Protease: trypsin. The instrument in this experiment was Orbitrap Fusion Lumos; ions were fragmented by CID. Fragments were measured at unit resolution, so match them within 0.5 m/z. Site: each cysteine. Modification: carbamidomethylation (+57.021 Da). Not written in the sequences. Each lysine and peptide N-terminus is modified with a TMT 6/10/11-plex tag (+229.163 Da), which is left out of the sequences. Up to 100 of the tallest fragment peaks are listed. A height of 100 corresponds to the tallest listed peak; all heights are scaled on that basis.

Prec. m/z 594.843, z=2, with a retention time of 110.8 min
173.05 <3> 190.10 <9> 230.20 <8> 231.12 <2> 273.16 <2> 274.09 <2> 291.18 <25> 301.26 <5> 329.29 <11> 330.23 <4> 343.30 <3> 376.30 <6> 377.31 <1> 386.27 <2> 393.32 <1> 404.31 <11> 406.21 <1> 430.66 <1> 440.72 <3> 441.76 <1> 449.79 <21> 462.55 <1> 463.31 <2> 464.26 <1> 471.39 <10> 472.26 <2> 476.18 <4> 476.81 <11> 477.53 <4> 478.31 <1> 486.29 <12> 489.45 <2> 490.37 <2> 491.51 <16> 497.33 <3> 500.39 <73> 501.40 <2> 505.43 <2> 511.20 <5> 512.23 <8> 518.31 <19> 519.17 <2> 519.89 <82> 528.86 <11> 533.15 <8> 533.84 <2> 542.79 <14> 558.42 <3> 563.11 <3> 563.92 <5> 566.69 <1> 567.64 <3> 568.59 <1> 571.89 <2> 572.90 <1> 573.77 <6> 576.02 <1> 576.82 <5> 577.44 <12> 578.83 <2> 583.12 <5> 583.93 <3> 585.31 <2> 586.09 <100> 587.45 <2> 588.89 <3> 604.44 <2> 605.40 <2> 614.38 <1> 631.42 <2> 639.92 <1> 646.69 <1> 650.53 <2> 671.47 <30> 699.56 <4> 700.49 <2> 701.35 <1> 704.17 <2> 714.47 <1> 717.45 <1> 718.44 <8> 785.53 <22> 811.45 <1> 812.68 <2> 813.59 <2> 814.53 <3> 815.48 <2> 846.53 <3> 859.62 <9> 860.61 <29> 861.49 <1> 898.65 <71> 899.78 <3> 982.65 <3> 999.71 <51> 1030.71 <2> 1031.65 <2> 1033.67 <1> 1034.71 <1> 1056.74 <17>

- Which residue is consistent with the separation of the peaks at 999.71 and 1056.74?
  The residue matching the gap of 57.03 is glycine (G), residue mass 57.02.

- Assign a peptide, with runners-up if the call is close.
  LQSLNLTGN (99%)

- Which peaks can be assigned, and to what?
  precursor-H2O²⁺ = 586.09, b6 = 898.65, b7 = 999.71, b4 = 671.47, y3 = 291.18, b5 = 785.53, y5 = 518.31, b8 = 1056.74, y4 = 404.31, b2 = 471.39, y2 = 190.10, y7 = 718.44, y8 = 846.53, b3 = 558.42, y2-NH3 = 173.05, b1 = 343.30, b6 iso1 = 899.78, b7-NH3 = 982.65, y3-H2O = 273.16, y5 iso1 = 519.17, b2 iso1 = 472.26